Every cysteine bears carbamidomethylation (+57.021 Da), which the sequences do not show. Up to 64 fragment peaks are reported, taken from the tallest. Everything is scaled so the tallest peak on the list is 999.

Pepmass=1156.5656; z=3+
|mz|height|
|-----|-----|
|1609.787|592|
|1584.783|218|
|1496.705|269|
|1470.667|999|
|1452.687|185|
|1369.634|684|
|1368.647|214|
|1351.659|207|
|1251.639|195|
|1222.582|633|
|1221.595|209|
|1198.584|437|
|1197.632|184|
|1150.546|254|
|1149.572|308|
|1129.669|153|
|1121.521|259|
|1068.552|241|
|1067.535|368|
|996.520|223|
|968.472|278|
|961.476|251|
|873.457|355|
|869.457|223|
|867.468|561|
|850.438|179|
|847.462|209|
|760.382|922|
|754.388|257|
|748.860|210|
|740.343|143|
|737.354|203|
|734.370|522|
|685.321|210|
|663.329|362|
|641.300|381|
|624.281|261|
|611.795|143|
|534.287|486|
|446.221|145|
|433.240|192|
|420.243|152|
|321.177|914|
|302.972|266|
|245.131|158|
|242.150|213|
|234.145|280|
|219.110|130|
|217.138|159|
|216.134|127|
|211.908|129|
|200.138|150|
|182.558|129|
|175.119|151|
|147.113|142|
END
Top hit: MGPNLQLIEGDAEQLAGM[+15.9949]ITFTCNLAENVSSK
Assignment confidence: 99%
Chemical formula: C146H239N39O52S3; Calculated mass: 3466.6418 Da; Share of listed intensity explained: 63%; Protein: Conserved oligomeric Golgi complex subunit 4 (Cog4, G3HAF3); Protein's organism: Cricetulus griseus; Observed mass: 3466.675 Da; Order not shown by the fragments: M1-Q6, G10-D11, A12-E13, A16-I19
Fragment matches:
  1470.667 y13
  321.177 y3
  1369.634 y12
  1222.582 y11
  1609.787 b15
  867.468 b8
  734.370 y7
  534.287 y5
  641.300 b6
  663.329 y6
  234.145 y2
  1496.705 b14
  624.281 b6-NH3
  1121.521 y10
  754.388 b7
  1150.546 y21++
  961.476 y9
  996.520 b9
  1368.647 b13
  242.150 int(LQ)
  685.321 y12++
  1221.595 b12-H2O
  847.462 y8
  737.354 b7-NH3
  1452.687 y13-H2O
  850.438 b8-NH3
  420.243 y4
  611.795 y11++
  147.113 y1
  216.134 y2-H2O

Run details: The sample analysed here came from Cricetulus griseus. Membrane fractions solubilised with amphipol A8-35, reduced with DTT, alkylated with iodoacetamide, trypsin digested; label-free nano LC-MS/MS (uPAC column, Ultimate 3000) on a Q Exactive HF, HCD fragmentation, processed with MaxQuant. Sample conditions: strain: CHO cells; material: cells; extract: membrane fraction. Cleaved with trypsin. Data acquired on Q Exactive HF. These are deconvoluted peaks, so an ion of higher charge, the precursor included, can appear at its 1+ m/z.